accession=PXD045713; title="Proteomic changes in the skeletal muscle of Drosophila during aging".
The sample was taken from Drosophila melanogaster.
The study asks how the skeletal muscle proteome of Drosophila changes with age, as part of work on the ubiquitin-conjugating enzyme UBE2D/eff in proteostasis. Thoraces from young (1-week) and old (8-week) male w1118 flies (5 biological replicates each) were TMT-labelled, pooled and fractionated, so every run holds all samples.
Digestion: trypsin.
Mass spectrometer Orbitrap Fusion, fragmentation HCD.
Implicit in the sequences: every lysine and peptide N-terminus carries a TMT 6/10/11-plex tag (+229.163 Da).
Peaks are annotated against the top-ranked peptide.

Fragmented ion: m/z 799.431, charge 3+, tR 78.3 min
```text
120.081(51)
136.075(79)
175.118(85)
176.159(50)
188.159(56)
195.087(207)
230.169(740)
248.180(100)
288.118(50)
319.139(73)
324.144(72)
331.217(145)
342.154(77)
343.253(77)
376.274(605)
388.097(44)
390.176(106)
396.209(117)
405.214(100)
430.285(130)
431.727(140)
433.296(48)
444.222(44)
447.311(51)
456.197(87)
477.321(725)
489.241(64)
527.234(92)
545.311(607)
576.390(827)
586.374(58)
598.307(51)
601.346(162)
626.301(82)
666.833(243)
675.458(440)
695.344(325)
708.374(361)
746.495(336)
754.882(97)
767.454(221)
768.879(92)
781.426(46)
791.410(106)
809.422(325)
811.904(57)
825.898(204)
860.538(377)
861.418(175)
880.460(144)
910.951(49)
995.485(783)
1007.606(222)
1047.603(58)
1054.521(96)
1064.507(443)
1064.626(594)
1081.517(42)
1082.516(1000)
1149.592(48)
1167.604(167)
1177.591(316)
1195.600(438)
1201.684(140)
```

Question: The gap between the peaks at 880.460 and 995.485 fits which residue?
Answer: The interval measures 115.025 and matches aspartate (D), residue mass 115.027.

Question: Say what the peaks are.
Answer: 376.27: y1 | 477.32: y2 | 576.39: y3 | 675.46: y4 | 746.50: y5 | 860.54: y6 | 1007.61: y7 | 1064.63: y8 | 1201.68: y9 | 601.35: y9++ | 331.22: b1 | 430.29: b2 | 545.31: b3 | 708.37: b4 | 809.42: b5 | 880.46: b6 | 995.49: b7 | 1082.52: b8 | 1195.60: b9 | 666.83: b10++ | 695.34: b11++ | 768.88: b12++ | 825.90: b13++ | 861.42: b14++ | 910.95: b15++ | 1047.60: y8-NH3 | 791.41: b5-H2O | 1064.51: b8-H2O | 1177.59: b9-H2O | 781.43: a5 | 1054.52: a8 | 1167.60: a9 | 195.09: HG internal | 288.12: TAD internal | 319.14: GFN internal | 342.15: HGF internal | 390.18: GFNA internal | 456.20: HGFN internal | 120.08: immonium F | 136.08: immonium Y | 230.17: cleaved tag

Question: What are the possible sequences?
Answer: TVDYTADSIHGFNAVVTK [0.99]